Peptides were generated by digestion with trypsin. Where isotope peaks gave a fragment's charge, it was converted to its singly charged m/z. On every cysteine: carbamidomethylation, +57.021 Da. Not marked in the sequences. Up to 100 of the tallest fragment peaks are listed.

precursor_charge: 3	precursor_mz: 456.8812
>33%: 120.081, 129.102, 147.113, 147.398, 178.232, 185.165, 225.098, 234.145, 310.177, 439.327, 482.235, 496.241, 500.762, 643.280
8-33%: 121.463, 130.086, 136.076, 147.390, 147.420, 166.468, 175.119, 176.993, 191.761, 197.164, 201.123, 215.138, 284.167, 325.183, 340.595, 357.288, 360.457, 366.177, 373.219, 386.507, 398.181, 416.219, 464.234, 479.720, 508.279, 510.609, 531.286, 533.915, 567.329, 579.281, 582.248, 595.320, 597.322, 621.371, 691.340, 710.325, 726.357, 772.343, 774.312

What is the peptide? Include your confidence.
ISHSGIMM(ox)FDSK
Chance of being right: 98%

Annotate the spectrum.
129.102 → y1-H2O
234.145 → y2
643.280 → y5
147.113 → y1
482.235 → b5
496.241 → y4
120.081 → immonium F
201.123 → b2
579.281 → y5-CH4SO
595.320 → b6
130.086 → y1-NH3
774.312 → y6
726.357 → b7

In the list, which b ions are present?
b2, b5, b6 and b7.

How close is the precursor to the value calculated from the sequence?
Expected m/z 456.8811; deviation +0.3 ppm.

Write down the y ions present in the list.
y1, y2, y4, y5 and y6.